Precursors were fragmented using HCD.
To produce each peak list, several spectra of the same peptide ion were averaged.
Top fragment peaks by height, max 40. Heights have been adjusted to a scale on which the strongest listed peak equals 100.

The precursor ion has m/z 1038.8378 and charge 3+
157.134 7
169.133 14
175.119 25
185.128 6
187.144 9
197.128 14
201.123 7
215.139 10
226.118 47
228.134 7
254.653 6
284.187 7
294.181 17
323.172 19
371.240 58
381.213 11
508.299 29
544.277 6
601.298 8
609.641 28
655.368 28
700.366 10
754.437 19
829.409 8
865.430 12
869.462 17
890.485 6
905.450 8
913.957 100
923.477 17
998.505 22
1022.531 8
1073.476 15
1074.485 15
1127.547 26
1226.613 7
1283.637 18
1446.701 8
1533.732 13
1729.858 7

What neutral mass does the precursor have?
With 1.00728 as the proton mass, (m/z − 1.00728) × 3 = 3113.492 Da.

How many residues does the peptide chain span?
30 amino acid residues.

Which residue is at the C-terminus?
R, that is, arginine.

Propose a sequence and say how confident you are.
* LSGSC[Carbamidomethyl]FSAAAAPPAPPVSYGVEEDVFHPVR, high

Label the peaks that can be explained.
175.119 = y1 +R | 371.240 = y3 +PV | 508.299 = y4 +H | 254.653 = y4^2 | 655.368 = y5 +F | 754.437 = y6 +V | 869.462 = y7 +D | 998.505 = y8 +E | 1127.547 = y9 +E | 1226.613 = y10 +V | 1283.637 = y11 +G | 1446.701 = y12 +Y | 1533.732 = y13 +S | 1729.858 = y15 +PV | 865.430 = y15^2 | 913.957 = y16^2 +P | 201.123 = b2 +LS | 905.450 = y16-NH3^2 | 169.133 = internal-PV-CO | 197.128 = internal-PV | 294.181 = internal-PPV | 381.213 = internal-PPVS | 544.277 = internal-PPVSY | 601.298 = internal-PPVSYG

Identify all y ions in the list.
y1, y3, y4, y5, y6, y7, y8, y9, y10, y11, y12, y13, y15 and y16.

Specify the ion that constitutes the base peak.
The ion y16^2 accounts for m/z 913.957: the last 16 residues (PPVSYGVEEDVFHPVR), charge 2+.

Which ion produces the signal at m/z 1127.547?
The peak at m/z 1127.547 belongs to y9, i.e. the last 9 residues (EEDVFHPVR), charge 1+.